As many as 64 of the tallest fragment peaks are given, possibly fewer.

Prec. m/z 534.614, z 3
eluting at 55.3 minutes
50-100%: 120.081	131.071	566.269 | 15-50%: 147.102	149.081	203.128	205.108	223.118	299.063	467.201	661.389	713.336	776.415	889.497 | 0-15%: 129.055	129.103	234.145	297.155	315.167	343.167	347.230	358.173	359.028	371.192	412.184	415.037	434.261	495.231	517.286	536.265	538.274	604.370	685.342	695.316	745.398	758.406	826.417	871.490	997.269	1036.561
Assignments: 234.15 [y(2)] | 347.23 [y(3)] | 434.26 [y(4)] | 604.37 [y(6)] | 661.39 [y(7)] | 776.42 [y(8)] | 889.50 [y(9)] | 1036.56 [y(10)] | 467.20 [b(5)] | 566.27 [b(6)] | 713.34 [b(7)] | 826.42 [b(8)] | 129.10 [y(1)-H2O] | 758.41 [y(8)-H2O] | 871.49 [y(9)-H2O] | 538.27 [a(6)] | 685.34 [a(7)] | 315.17 [int(GGLS)] | 358.17 [int(GSNV)] | 120.08 [immonium F]
Best hit: AHGSNVFLDGGLSLSK
Match probability: 0.99
Theoretical neutral mass: 1600.8209 Da | Bonds covered: 9 of 15 | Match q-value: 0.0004 | Source protein: Rhoptry neck protein 3 (PF3D7_1252100, Q8I4R5) | Residues: 1520-1535 | Measured neutral mass: 1600.820 Da | Residues the ladder does not order: A1-N5, G11-L12, S15-K16

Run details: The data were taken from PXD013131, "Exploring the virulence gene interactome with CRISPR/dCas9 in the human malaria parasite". Species sampled: Plasmodium falciparum 3D7. Sample details: strain: 3D7. enzyme=trypsin. The peptide ions were fragmented by HCD; the mass spectrometer was Q Exactive HF-X.